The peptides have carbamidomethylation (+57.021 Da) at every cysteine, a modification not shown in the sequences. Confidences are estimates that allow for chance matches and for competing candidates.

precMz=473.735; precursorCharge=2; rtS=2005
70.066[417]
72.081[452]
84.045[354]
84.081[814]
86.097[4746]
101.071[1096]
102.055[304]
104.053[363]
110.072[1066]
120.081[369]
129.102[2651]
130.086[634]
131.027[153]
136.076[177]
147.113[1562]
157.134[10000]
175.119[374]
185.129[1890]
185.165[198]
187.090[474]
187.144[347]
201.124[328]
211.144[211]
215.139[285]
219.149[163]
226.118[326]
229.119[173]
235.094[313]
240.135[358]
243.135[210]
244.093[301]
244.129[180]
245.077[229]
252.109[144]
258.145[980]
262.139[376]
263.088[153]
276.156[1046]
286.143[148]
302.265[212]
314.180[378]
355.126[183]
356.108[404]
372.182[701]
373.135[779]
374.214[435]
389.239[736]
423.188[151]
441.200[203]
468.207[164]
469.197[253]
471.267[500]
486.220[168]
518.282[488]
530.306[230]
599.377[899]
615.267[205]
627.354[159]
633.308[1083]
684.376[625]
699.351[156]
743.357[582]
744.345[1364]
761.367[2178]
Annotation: imm P (70.066) | imm V (72.081) | imm M (104.053) | y1+ (175.119) | a2+ (235.094) | b2-H2O+ (245.077) | b2+ (263.088) | y7++ (314.180) | y4+ (374.214) | y6+ (530.306) | y7+ (627.354) | y8+ (684.376)
Putative peptide: MMGPGVAAGR
Certainty: 90%
PTMs: none; Formula: C38H67N13O11S2; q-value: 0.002; Protein: RRM domain-containing protein (Esi_0079_0044, D7G6S0); Protein's organism: Ectocarpus siliculosus; Measured neutral mass: 945.455 Da; Stretches of unproven order: G5-V6, A7-G9
Probable co-eluting peptide: AIQDEIEK (2+), giving y1+ (147.113) | b2+ (185.129) | y2+ (276.156) | y3+ (389.239) | y4+ (518.282) | y5+ (633.308) | y6+ (761.367)

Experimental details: The sample was taken from Ectocarpus siliculosus. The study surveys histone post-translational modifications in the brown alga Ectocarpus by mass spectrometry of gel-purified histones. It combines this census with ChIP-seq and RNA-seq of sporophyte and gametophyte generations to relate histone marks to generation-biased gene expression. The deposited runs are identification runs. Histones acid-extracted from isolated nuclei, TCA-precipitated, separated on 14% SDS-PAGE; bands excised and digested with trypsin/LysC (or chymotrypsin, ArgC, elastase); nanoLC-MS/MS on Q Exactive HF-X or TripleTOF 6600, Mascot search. Sample conditions: strain: Ec32; material: histones from isolated nuclei; extract: acid-extracted histones, SDS-PAGE gel band, protease digest. The proteins had been digested by trypsin. Note that the data were acquired on Q Exactive HF-X with HCD fragmentation.